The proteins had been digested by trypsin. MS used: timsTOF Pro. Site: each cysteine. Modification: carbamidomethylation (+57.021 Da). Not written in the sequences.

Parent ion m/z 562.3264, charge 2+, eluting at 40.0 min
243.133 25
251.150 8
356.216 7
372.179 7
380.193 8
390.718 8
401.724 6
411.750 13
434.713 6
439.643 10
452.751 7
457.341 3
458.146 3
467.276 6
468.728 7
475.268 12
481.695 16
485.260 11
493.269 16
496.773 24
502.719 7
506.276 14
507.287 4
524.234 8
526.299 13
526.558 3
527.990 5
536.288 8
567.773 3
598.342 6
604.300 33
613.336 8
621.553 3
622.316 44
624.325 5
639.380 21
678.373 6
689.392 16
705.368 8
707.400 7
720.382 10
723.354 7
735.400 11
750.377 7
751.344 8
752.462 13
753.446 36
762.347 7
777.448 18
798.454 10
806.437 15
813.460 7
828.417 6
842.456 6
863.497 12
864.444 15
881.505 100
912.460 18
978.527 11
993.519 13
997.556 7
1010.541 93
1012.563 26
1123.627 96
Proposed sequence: IEELIHELK
Probability: 90%
Modifications: none
Formula: C51H86N12O16
Monoisotopic mass: 1122.6285 Da
Precursor mass error: +8.7 ppm
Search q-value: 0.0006
Neutral mass: 1122.638 Da
Stretches of unproven order: L8-K9
Explained peaks: y7 (881.51), precursor (1123.63), y8 (1010.54), b2 (243.13), y8-H2O 2+ (496.77), y5 (639.38), b7 (864.44), y8-NH3 (993.52), y4 (526.30), y6 (752.46), y7-H2O (863.50), b6 (735.40), b4 (485.26), internal IHE (380.19), b3 (372.18), internal ELI (356.22), b5 (598.34)